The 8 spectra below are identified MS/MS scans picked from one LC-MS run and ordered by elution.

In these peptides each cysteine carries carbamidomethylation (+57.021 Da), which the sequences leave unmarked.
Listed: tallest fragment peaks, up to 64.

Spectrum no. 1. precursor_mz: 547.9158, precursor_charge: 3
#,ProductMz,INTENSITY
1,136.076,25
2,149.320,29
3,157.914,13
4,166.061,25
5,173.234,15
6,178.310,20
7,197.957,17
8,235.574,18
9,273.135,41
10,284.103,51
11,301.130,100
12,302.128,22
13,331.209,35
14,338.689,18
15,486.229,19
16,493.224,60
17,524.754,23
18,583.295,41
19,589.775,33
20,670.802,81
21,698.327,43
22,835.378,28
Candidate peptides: {"YHYEAAAHDHDGVR at M+1": "90%"}
Modifications: none
Elemental formula: C71H97N23O23
Fragment ions:
  136.08 imm(Y)
  273.14 a2
  301.13 b2
  331.21 y3
  493.22 y13(3+)
  524.75 y10(2+)
  583.30 y5
  670.80 y12(2+)
  698.33 y6
  835.38 y7

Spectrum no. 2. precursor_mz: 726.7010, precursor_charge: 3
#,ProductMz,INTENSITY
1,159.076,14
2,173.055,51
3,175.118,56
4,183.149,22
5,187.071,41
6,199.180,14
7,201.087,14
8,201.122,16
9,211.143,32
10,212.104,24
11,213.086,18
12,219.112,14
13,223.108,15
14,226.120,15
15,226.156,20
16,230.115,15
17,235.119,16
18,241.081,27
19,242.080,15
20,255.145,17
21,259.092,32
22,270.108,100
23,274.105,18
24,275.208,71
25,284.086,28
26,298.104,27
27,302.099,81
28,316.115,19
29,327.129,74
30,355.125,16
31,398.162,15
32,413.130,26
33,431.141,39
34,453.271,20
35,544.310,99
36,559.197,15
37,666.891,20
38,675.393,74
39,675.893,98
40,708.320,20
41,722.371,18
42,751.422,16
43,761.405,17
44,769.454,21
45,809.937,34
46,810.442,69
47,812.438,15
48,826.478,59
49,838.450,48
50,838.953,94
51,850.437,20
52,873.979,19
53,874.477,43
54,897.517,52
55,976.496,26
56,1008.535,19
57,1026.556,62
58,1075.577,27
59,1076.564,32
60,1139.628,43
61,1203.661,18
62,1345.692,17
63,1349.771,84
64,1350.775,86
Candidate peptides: {"DGEEAGPGDPLLEAGPKPGDKK at M+1": "99%"}
Modifications: none
Elemental formula: C93H149N25O35
Fragment ions:
  159.08 internal GE-CO
  173.06 b2
  183.15 internal PL-CO
  187.07 internal GE
  201.09 internal EA
  211.14 internal PL
  212.10 internal GPG
  213.09 internal DP
  226.12 internal AGP
  226.16 internal PK
  241.08 internal EE-H2O
  259.09 internal EE
  270.11 internal PGD
  274.11 a3
  275.21 y2
  284.09 b3-H2O
  298.10 internal GEE-H2O
  302.10 b3
  316.12 internal GEE
  327.13 internal GPGD
  413.13 b4-H2O
  431.14 b4
  453.27 internal PLLE
  544.31 y5
  559.20 b6
  675.39 y13(2+)
  675.89 y13(2+)+i
  761.41 y15(2+)
  769.45 y7
  809.94 y16(2+)
  810.44 y16(2+)+i
  826.48 y8
  838.45 y17(2+)
  838.95 y17(2+)+i
  873.98 y18(2+)
  874.48 y18(2+)+i
  897.52 y9
  1008.54 y10-H2O
  1026.56 y10
  1139.63 y11
  1349.77 y13
  1350.78 y13+i

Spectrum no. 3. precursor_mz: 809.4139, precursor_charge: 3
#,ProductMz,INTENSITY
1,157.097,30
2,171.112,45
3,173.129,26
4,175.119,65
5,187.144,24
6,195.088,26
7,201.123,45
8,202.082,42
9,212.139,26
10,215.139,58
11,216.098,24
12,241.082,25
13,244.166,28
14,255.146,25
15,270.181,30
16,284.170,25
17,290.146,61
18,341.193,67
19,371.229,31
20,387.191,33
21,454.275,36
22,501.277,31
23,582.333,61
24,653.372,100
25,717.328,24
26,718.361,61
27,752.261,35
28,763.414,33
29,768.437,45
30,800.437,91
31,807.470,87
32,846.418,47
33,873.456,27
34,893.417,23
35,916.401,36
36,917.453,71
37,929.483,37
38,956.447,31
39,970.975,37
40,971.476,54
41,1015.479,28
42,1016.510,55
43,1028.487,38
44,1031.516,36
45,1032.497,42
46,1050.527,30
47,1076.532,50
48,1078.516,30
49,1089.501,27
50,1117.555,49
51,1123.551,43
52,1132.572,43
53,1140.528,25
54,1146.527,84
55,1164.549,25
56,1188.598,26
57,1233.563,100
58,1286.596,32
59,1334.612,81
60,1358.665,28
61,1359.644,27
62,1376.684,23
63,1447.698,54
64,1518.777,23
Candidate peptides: {"GVLTNPTSHAASTATSEFAGAIGHK at M+1": "85%", "GVLTN[Deamidated]PTSHAASTATSEFAGAIGHK": "15%"}
Modifications: none
Elemental formula: C104H165N31O36
Fragment ions (top candidate):
  157.10 b2
  270.18 b3
  284.17 y2
  341.19 y3
  371.23 b4
  454.28 y4
  582.33 b6
  653.37 y7
  800.44 y8
  929.48 y9
  970.98 y20(2+)
  971.48 y20(2+)+i
  1016.51 y10
  1031.52 b11-H2O
  1032.50 b11-NH3
  1078.52 y22(2+)
  1117.56 y11
  1188.60 y12
  1358.67 y14-H2O
  1359.64 y14-NH3
  1376.68 y14
  1447.70 y15
  1518.78 y16

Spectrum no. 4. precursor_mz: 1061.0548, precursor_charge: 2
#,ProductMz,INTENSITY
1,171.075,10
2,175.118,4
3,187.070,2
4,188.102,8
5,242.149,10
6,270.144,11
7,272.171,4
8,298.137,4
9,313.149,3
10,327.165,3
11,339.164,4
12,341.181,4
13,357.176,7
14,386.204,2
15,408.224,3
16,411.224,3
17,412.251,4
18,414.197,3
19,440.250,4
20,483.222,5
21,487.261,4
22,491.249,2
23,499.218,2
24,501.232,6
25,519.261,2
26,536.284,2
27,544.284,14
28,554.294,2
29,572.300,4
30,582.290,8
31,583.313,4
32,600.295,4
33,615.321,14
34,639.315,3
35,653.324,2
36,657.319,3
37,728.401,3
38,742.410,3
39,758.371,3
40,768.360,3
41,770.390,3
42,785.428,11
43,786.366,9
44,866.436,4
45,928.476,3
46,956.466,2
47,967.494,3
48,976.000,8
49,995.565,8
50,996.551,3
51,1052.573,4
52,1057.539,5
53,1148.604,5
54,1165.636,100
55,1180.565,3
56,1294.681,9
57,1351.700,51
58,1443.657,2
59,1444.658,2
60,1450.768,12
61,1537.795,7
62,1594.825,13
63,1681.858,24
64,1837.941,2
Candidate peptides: {"GLP[Oxidation]GVSGSVGEP[Oxidation]GPLGIAGPSGAR": "90%"}
Modifications: oxidation on P3 and oxidation on P12
Elemental formula: C90H149N27O32
Fragment ions:
  171.08 internal P[Oxidation]G
  175.12 y1
  187.07 internal GE
  242.15 internal GIA
  270.14 internal P[Oxidation]GV
  313.15 internal AGPS
  341.18 b4
  357.18 internal P[Oxidation]GVS
  414.20 internal P[Oxidation]GVSG
  440.25 b5
  487.26 y5
  501.23 internal P[Oxidation]GVSGS
  544.28 y6
  583.31 y13(2+)
  615.32 y7
  639.32 y14-NH3(2+)
  653.32 b8-H2O
  728.40 y8
  742.41 a9
  770.39 b9
  785.43 y9
  928.48 a11
  956.47 b11
  967.49 y22-NH3(2+)
  976.00 y22(2+)
  995.57 y11
  1052.57 y12
  1148.60 y13-NH3
  1165.64 y13
  1294.68 y14
  1351.70 y15
  1450.77 y16
  1537.80 y17
  1594.83 y18
  1681.86 y19
  1837.94 y21

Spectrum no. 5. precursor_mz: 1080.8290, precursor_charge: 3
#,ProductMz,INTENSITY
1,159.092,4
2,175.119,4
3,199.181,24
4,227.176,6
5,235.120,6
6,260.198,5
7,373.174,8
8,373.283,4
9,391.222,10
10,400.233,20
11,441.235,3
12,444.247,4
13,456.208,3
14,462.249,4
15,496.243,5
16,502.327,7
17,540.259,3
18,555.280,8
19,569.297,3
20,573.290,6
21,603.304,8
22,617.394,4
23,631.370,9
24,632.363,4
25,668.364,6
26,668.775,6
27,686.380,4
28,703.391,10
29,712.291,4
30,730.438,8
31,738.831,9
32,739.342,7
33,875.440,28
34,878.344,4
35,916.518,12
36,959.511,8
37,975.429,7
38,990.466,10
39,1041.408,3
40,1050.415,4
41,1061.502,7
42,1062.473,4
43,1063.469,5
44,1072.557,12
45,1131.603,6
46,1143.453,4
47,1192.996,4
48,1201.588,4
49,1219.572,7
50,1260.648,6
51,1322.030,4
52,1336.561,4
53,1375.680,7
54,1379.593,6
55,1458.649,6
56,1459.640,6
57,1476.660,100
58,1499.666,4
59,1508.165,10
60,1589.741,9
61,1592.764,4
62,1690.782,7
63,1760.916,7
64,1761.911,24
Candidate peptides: {"IIPHRPDNEESCNSSEDESQWVEELIK": "99%"}
Modifications: only the fixed ones
Elemental formula: C136H210N38O52S
Peptide ends: one end was not made by the enzyme
Fragment ions:
  159.09 imm(W)
  199.18 a2
  227.18 b2
  260.20 y2
  373.28 y3
  391.22 internal PHR
  502.33 y4
  603.30 internal PHRPD
  617.39 b5
  631.37 y5
  730.44 y6
  916.52 y7
  1072.56 b9
  1131.60 y9
  1260.65 y10
  1375.68 y11

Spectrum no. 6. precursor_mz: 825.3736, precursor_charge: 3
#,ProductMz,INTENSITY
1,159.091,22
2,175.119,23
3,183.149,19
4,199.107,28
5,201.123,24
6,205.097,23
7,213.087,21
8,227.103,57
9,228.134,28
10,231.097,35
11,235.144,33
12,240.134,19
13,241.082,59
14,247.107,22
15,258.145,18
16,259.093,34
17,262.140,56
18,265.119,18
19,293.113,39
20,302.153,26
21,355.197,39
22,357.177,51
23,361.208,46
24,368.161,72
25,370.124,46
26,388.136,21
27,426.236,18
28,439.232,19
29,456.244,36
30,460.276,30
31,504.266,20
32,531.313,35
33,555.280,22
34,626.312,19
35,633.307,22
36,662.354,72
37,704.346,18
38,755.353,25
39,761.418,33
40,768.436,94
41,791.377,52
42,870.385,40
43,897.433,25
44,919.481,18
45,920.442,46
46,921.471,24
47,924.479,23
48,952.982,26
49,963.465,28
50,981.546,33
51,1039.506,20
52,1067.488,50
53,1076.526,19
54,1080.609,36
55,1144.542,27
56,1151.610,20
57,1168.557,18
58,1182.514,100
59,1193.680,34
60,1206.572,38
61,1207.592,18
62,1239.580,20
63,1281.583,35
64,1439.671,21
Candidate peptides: {"EEEYEPEKAEAEDYVMAVVDK at M+1": "99%"}
Modifications: none
Elemental formula: C107H161N23O42S
Fragment ions:
  231.10 a2
  241.08 b2-H2O
  259.09 b2
  262.14 y2
  302.15 internal VMA
  355.20 internal PEK
  361.21 y3
  370.12 b3-H2O
  388.14 b3
  426.24 internal PEKA
  460.28 y4
  531.31 y5
  555.28 internal PEKAE
  626.31 internal PEKAEA
  662.35 y6
  761.42 y7
  897.43 y16(2+)
  924.48 y8
  1039.51 y9
  1168.56 y10
  1239.58 y11
  1439.67 y13

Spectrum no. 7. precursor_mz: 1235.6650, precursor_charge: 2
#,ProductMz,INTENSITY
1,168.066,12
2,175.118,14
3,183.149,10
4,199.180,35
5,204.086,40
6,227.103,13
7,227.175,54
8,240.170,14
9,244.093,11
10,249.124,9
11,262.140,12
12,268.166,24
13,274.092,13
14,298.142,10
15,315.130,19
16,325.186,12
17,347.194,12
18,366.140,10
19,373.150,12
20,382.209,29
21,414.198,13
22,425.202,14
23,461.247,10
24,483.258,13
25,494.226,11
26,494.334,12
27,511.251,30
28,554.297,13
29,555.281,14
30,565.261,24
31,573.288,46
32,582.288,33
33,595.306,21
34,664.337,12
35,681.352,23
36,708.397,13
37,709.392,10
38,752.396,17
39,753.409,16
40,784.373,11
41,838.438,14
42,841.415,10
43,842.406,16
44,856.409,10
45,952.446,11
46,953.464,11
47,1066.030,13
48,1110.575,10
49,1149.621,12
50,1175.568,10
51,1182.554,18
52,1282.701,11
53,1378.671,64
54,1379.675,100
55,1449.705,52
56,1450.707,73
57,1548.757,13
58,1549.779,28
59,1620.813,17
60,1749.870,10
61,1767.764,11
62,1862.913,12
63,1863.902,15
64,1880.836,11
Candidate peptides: {"ILIPGINEAVAPVTEDELGLYDK at M+1": "85%", "ILIPGIN[Deamidated]EAVAPVTEDELGLYDK": "15%"}
Modifications: none
Elemental formula: C112H181N25O37
Fragment ions (top candidate):
  199.18 a2
  227.18 b2
  262.14 y2
  268.17 internal IPG
  315.13 internal NEA
  382.21 internal PGIN
  414.20 internal GINE
  425.20 y3
  494.33 b5
  511.25 internal PGINE
  582.29 internal PGINEA
  595.31 y5
  708.40 y6
  952.45 y8
  1182.55 y10
  1378.67 y12
  1379.68 y12+i
  1449.71 y13
  1450.71 y13+i
  1548.76 y14
  1862.91 y17
  1863.90 y17+i

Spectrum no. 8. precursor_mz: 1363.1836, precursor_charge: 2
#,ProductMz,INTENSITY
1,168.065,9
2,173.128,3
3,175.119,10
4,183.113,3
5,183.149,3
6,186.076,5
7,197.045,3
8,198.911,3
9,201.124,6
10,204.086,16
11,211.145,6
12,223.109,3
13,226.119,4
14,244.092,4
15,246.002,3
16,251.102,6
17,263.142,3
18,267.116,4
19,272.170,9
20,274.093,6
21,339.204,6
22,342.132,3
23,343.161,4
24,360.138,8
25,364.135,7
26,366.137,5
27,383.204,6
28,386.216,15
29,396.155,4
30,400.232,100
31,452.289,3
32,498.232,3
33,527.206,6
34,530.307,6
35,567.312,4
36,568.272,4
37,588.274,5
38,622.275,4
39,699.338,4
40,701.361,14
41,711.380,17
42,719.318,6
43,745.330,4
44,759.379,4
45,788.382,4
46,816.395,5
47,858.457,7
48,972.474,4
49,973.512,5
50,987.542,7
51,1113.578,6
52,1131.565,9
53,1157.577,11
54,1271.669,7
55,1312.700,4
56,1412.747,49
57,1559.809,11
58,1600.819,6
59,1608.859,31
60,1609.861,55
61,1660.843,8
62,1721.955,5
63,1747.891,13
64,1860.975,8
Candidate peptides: {"SLAFSCAQLSTFPALTTLDLSDNPR": "99%"}
Modifications: only the fixed ones
Elemental formula: C119H189N31O40S
Peptide ends: one end was not made by the enzyme
Fragment ions:
  173.13 a2
  175.12 y1
  183.11 b2-H2O
  201.12 b2
  272.17 y2
  386.22 y3
  588.27 y5
  701.36 y6
  719.32 b7-H2O
  816.40 y7
  1131.57 y10
  1412.75 y13
  1559.81 y14
  1660.84 y15
  1747.89 y16
  1860.98 y17

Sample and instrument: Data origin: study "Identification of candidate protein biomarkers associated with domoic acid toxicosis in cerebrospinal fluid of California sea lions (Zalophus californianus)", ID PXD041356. The sample was taken from Zalophus californianus. Proteomics of cerebrospinal fluid from stranded California sea lions to find candidate biomarkers of domoic acid toxicosis. Animals were grouped as acute toxicosis (n=8), chronic toxicosis (n=19) or no toxicosis (n=13), with 40 post-mortem CSF samples analysed label-free. Conditions of this sample: material: cerebrospinal fluid; setting: stranded animals in rehabilitation, collected post-mortem. Enzyme used for proteolysis: trypsin. Data were collected on Orbitrap Fusion Lumos.